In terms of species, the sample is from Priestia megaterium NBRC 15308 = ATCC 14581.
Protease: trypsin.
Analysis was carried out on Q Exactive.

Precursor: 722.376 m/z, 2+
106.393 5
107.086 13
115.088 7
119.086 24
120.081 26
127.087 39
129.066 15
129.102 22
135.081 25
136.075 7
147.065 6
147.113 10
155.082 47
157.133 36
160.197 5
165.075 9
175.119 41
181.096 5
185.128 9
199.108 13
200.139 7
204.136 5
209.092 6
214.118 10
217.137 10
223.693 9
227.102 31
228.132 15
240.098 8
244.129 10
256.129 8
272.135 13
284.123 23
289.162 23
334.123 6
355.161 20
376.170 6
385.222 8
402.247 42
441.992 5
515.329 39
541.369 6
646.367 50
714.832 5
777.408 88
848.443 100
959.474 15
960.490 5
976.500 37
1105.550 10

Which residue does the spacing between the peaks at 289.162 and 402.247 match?
Peak-to-peak difference 113.085; matches leucine or isoleucine (L/I), residue mass 113.084.

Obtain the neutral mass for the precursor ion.
1442.737 Da, calculated as (m/z − 1.00728) × 2.

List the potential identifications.
ALGPEQAMMIINR
P(correct): 0.99

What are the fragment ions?
848.443 [y7], 777.408 [y6], 646.367 [y5], 155.082 [internal-GP], 402.247 [y3], 175.119 [y1], 515.329 [y4], 127.087 [internal-GP-CO], 976.500 [y8], 157.133 [a2], 227.102 [internal-PE], 284.123 [internal-GPE], 289.162 [y2], 355.161 [internal-PEQ], 959.474 [y8-NH3], 228.132 [internal-IN], 199.108 [internal-PE-CO], 272.135 [y2-NH3], 1105.550 [y9], 185.128 [b2], 385.222 [y3-NH3], 200.139 [internal-IN-CO], 376.170 [internal-MMI], 334.123 [internal-AMM], 209.092 [internal-PE-H2O]

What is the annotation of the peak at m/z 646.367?
The ion observed at m/z 646.367 is y5. It represents the last 5 residues (MIINR), charge 1+.

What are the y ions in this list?
y1, y2, y3, y4, y5, y6, y7, y8 and y9.

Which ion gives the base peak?
The peak at m/z 848.443 is assigned to y7, which represents the last 7 residues (AMMIINR), charge 1+.